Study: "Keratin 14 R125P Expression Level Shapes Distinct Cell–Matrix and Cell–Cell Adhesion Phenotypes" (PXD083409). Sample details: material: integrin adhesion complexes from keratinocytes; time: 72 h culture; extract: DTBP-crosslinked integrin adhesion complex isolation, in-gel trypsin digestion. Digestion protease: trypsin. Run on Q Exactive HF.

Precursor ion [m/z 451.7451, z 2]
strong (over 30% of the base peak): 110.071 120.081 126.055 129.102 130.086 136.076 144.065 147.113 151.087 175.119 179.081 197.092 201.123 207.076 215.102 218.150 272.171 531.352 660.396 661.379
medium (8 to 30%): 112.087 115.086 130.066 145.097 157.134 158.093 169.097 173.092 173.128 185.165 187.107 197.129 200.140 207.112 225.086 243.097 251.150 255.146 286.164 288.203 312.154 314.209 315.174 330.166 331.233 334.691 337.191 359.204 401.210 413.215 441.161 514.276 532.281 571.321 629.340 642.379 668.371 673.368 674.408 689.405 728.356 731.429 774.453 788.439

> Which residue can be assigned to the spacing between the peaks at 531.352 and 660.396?
The two peaks differ by 129.044; this matches glutamate (E), residue mass 129.043.

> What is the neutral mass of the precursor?
M = (m/z − 1.00728) × 2 = 901.476 Da.

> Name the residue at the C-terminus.
That is lysine (K).

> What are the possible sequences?
[+42.0106]-EAESLIAK
Match probability: 90%
Alternative assignments: none

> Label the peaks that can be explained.
129.102 = y1-H2O, 130.086 = y1-NH3, 144.065 = a1, 147.113 = y1, 200.140 = y2-H2O, 201.123 = y2-NH3, 215.102 = a2, 218.150 = y2, 225.086 = b2-H2O, 243.097 = b2, 312.154 = internal ESL-H2O, 314.209 = y3-NH3, 330.166 = internal ESL, 331.233 = y3, 441.161 = b4-H2O, 531.352 = y5, 642.379 = y6-H2O, 660.396 = y6, 731.429 = y7

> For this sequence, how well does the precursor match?
From the calculated m/z, 451.7451, an error of 0.0 ppm follows.

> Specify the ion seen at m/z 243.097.
m/z: 243.097 | Ion: b2 | Description: the first 2 residues (EA), charge 1+

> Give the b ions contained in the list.
b2.

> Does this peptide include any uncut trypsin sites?
No, none.